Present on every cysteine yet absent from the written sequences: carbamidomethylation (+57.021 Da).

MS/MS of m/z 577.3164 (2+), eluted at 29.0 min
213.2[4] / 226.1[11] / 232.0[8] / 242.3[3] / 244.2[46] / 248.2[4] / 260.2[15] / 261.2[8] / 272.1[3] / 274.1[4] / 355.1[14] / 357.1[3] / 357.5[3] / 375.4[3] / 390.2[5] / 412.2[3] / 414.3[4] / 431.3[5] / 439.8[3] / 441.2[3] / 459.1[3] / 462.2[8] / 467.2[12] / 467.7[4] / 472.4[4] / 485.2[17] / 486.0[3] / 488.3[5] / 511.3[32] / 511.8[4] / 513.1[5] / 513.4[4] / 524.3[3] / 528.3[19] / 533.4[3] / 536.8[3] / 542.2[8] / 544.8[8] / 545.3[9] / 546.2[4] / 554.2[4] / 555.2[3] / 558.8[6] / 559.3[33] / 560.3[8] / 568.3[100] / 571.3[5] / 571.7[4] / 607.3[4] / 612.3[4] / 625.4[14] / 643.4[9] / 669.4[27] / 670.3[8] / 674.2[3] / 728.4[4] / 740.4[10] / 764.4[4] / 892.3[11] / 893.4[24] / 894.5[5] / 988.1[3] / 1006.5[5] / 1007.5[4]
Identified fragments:
511.3: y5
612.3: y6 +T
669.4: y7 +G
485.2: b6
542.2: b7 +G
643.4: b8 +T
467.2: b6-H2O
524.3: b7-H2O
625.4: b8-H2O
740.4: y8 or b9
568.3: parent-H2O^2
486.0: b6 M+1
670.3: y7 M+1
Top hit: LAAGTAGTPPAAR
Conf.: 0.90
Modified residues: none | Error: -6.0 ppm | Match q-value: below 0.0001 | Protein: Arf-GAP with coiled-coil, ANK repeat and PH domain-containing protein 2 (AB1Y20_017916, A0AB34JQE3) | Order not fixed by the main ion series: L1-A6, P9-R13

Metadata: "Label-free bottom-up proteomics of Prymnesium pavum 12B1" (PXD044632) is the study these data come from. Sample origin: Prymnesium parvum. Conditions of this sample: strain: 12B1; material: lyophilized cell pellet; extract: tryptic peptides (urea/SDS lysate). Digestion: trypsin. Instrument and fragmentation method: Orbitrap Fusion, CID. Fragment masses are of low resolution, good to about 0.5 m/z.